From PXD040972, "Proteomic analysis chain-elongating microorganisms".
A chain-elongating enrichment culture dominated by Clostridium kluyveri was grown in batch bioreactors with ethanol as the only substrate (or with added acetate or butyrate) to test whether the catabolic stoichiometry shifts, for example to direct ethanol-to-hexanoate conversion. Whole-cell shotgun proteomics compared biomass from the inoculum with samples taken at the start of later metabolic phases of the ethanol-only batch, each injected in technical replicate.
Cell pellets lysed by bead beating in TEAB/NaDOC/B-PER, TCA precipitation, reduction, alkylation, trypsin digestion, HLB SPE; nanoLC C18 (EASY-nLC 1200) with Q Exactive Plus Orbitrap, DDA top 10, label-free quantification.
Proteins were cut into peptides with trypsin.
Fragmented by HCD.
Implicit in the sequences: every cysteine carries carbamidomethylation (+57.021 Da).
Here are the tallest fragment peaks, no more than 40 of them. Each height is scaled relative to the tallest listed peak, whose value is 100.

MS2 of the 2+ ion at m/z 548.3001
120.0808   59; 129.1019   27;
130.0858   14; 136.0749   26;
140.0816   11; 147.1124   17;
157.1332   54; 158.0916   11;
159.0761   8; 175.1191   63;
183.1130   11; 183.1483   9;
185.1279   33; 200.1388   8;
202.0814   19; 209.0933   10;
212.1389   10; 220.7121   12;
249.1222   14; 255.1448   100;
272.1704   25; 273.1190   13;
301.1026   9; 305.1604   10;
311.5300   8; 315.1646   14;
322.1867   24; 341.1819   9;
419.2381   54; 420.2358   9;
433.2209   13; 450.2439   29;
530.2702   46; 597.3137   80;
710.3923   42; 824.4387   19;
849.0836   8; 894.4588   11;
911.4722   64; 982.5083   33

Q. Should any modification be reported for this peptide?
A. No, none.

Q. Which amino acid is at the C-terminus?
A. Arginine [R].

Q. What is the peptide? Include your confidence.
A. LASNLFQFR, high

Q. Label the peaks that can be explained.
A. F immonium at 120.08 | a2 at 157.13 | y1-NH3 at 158.09 | int. AS at 159.08 | y1 at 175.12 | b2 at 185.13 | int. SN at 202.08 | int. ASN at 273.12 | y2-NH3 at 305.16 | int. SNL at 315.16 | y2 at 322.19 | y3-NH3 at 433.22 | y3 at 450.24 | y4 at 597.31 | y5 at 710.39 | y6 at 824.44 | y7 at 911.47 | y8 at 982.51

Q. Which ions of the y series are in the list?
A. y1, y2, y3, y4, y5, y6, y7 and y8.